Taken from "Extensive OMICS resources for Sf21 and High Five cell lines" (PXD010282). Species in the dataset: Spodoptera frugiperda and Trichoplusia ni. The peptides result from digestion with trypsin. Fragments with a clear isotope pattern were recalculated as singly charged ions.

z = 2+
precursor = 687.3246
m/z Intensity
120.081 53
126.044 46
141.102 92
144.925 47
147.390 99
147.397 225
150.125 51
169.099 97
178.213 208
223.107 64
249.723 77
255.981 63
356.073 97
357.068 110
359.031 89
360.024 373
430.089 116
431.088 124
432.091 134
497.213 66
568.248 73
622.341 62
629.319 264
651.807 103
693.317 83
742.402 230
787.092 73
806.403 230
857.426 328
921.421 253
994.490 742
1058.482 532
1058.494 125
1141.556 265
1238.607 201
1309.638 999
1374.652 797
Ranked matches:
- APFHDLHAM[Oxidation]YR [confident]
Chemical formula: C62H88N18O16S
Theoretical neutral mass: 1372.6346 Da
Mass error: +0.0 ppm
Intensity explained: 47%
Neutral mass: 1372.635 Da
Assignments: 693.32 y5+ | 806.40 y6+ | 921.42 y7+ | 1058.48 y8+ | 651.81 y10++ | 169.10 b2+ | 568.25 b5+ | 629.32 y5-CH4SO+ | 742.40 y6-CH4SO+ | 857.43 y7-CH4SO+ | 994.49 y8-CH4SO+ | 1141.56 y9-CH4SO+ | 1238.61 y10-CH4SO+ | 141.10 a2+ | 120.08 F immonium